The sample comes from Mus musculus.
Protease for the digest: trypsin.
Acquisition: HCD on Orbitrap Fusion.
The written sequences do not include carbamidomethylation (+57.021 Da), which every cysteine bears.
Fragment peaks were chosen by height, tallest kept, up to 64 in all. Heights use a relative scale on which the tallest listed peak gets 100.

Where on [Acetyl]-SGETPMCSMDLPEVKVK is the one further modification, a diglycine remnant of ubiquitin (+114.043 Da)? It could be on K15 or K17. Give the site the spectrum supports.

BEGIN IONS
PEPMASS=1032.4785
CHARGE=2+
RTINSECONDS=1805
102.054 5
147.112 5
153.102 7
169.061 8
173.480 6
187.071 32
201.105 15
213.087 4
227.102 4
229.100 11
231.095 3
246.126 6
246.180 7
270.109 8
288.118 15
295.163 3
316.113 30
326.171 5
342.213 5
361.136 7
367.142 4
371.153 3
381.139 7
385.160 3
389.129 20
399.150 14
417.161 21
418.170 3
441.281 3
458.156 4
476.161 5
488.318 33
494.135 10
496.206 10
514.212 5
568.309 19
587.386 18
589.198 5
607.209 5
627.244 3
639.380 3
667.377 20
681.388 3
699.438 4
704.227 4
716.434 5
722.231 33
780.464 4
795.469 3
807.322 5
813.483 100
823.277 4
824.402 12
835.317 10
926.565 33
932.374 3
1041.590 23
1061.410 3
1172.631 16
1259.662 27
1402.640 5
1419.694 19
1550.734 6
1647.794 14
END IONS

K15, not K17, is consistent with y1+ at 147.112 and y2+ at 246.180. It sits on K15: [Acetyl]-SGETPMCSMDLPEVK[GG]VK.

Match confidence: 99%
Marked peaks:
813.483 → y6+
488.318 → y3+
926.565 → y7+
722.231 → internal PMCSMD
187.071 → b2+
316.113 → b3+
1259.662 → y10+
1041.590 → y8+
417.161 → b4+
389.129 → internal PMC
667.377 → internal PEVK[GG]V
568.309 → internal PEVK[GG]
1419.694 → y11+
587.386 → y4+
1172.631 → y9+
288.118 → a3+
201.105 → internal PM-CO
399.150 → b4-H2O+
1647.794 → y13+
824.402 → y13++
229.100 → internal PM
496.206 → b5-H2O+
494.135 → internal CSMD
169.061 → b2-H2O+
246.180 → y2+
1550.734 → y12+
102.054 → a1+
342.213 → internal VK[GG]
147.112 → y1+
476.161 → internal PMCS
716.434 → y5+
514.212 → b5+
326.171 → internal DLP
213.087 → internal ET-H2O
227.102 → internal PE
627.244 → b6-H2O+
795.469 → y6-H2O+
231.095 → internal ET
441.281 → internal VK[GG]V